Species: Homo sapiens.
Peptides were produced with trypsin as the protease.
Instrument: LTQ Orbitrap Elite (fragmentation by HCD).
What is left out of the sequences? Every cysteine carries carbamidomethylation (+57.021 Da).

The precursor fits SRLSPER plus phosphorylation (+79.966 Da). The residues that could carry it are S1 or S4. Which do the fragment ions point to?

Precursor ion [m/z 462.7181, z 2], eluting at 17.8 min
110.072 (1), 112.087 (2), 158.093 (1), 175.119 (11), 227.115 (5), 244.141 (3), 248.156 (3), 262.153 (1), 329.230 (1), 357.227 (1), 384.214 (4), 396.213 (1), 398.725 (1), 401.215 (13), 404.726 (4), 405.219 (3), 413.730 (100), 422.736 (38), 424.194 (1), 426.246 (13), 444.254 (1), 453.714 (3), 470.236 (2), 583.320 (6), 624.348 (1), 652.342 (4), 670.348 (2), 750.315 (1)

The site of modification is S4; the peptide is SRLS(+79.97)PER. A modification at S4 accounts for b2 at 244.141 and b3 at 357.227, whereas one at S1 does not.

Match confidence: 0.99
Fragment matches:
  112.087 imm R-NH3
  158.093 y1-NH3
  175.119 y1
  227.115 b2-NH3
  244.141 b2
  262.153 b5-H3PO4++
  329.230 a3
  357.227 b3
  401.215 y3
  413.730 precursor-H3PO4++
  426.246 b4-H3PO4
  453.714 precursor-H2O++
  470.236 y4-H3PO4
  583.320 y5-H3PO4
  652.342 b6-H3PO4
  750.315 b6